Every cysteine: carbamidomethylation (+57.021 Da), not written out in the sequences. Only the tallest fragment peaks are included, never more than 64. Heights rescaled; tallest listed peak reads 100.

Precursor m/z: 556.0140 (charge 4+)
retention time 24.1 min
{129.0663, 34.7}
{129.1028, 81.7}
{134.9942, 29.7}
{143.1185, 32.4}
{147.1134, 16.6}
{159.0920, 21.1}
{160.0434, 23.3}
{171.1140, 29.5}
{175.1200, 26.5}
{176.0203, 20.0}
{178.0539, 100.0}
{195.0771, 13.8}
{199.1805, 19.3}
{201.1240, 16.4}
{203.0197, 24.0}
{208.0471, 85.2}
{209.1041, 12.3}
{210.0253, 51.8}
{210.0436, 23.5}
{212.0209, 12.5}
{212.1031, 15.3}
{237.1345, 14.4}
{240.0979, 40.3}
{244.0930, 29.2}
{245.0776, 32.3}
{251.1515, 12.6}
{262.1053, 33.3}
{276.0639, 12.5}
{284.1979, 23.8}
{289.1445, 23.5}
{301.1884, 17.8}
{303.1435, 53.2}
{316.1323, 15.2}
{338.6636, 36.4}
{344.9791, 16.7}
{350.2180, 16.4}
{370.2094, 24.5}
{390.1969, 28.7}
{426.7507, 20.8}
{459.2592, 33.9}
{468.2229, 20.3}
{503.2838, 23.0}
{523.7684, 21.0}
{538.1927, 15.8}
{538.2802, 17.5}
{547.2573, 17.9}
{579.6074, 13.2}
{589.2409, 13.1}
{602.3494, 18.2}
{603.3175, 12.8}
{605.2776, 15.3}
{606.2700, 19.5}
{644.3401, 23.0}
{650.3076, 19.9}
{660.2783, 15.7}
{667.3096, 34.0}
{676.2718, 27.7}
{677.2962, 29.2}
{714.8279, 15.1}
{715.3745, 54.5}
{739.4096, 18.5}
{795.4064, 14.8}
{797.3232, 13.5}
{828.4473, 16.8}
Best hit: QQTQHAVEGDCDIHVLKQD (good, 90%)
Backbone bonds with an ion: 8 of 18
Source protein: Alpha-2-HS-glycoprotein (AHSG, P12763)
Location: 104-122
Peptide ends: one end was not made by the enzyme
Order not shown by the fragments: Q1-V7, G9-D12, Q18-D19
Annotated peaks: 240.0979 = b2-NH3, 244.0930 = y2-H2O, 245.0776 = y2-NH3, 262.1053 = y2, 303.1435 = b5-H2O²⁺, 338.6636 = b6-H2O²⁺, 350.2180 = int(IHV), 370.2094 = y6²⁺, 390.1969 = y3, 426.7507 = y7²⁺, 468.2229 = b4-H2O, 503.2838 = y4, 602.3494 = y5, 605.2776 = b5-H2O, 606.2700 = b5-NH3, 650.3076 = y11²⁺, 676.2718 = b12-H2O²⁺, 677.2962 = b6-NH3, 714.8279 = y12²⁺, 739.4096 = y6

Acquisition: Origin (species): Homo sapiens. Experimental condition: material: conditioned medium; extract: GFP-trap immunoprecipitation after DTBP cross-linking. The digestion used trypsin. Fragmentation: HCD; instrument: Q Exactive HF.